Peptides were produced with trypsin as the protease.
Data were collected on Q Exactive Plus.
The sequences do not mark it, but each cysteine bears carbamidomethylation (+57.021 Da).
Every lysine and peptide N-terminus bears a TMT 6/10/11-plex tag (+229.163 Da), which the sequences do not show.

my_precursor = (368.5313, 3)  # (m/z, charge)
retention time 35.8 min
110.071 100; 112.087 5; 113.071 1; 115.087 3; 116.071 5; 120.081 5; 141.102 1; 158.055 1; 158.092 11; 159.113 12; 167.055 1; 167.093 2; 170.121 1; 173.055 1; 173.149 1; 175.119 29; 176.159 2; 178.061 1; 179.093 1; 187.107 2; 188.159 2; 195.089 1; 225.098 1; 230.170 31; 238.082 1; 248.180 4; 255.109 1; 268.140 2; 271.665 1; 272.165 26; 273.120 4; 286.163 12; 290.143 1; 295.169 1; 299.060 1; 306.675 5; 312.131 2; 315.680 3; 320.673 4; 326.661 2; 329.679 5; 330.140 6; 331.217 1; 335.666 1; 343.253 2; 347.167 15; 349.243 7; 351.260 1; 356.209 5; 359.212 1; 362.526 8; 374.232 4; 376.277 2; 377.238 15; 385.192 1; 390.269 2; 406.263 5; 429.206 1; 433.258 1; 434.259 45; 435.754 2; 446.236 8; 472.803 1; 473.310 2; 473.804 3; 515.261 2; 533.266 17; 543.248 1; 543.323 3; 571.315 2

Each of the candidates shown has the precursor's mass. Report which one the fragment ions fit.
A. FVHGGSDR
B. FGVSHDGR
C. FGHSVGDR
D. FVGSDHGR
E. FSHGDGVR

Option C. The number of matched b and y ions is 3 for A, 5 for B, 11 for C, 2 for D and 4 for E.

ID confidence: 99%
Peak labels: immonium H at 110.071, b2 at 434.259, whole tag at 230.170, y1 at 175.119, y5 at 533.266, b1 at 377.238, y3 at 347.167, b3(2+) at 286.163, SV-28 internal at 159.113, y1-17 at 158.092, y4 at 446.236, p-18(3+) at 362.526, a1 at 349.243, y3-17 at 330.140, immonium F at 120.081, a2 at 406.263, immonium R-17 at 112.087, b4(2+) at 329.679, b4-18(2+) at 320.673, y2-17 at 273.120, a3 at 543.323, SV internal at 187.107, y5-18 at 515.261, b3 at 571.315, GH-28 internal at 167.093, y6-18(2+) at 326.661, y6(2+) at 335.666, y4-17 at 429.206, GD internal at 173.055, GH internal at 195.089, HS internal at 225.098, y2 at 290.143